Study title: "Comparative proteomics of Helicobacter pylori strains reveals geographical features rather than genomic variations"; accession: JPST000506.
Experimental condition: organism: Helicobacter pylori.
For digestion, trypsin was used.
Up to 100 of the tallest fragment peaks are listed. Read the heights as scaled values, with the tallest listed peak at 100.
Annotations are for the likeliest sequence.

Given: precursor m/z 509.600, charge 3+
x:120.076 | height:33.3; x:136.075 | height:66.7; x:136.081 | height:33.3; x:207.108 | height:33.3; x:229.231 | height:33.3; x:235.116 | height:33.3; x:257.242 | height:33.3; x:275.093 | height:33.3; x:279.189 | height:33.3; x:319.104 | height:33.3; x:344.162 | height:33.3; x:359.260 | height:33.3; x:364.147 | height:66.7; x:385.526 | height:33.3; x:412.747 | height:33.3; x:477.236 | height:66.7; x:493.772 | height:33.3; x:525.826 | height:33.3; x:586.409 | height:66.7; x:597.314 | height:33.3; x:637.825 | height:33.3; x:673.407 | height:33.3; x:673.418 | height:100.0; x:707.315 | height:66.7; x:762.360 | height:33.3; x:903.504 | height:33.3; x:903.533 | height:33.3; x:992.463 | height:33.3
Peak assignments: 136.075 -> immonium Y; 207.108 -> a2+; 359.260 -> y3+; 364.147 -> b3+; 477.236 -> b4+; 637.825 -> y11-H2O++; 673.418 -> y6+; 903.504 -> y8+
Plausible peptides: {"YAEIM[Oxidation]TESLNIVK": "probable"}
Mods: oxidation on M5
Explained intensity: 37%
Bonds covered: 5 of 12
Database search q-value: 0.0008
Protein match: Cytosol aminopeptidase (pepA, O25294)
Position in protein: 166-178
Species: Helicobacter pylori
Residues whose order the peaks leave open: Y1-E3, T6-E7, S8-N10, I11-K13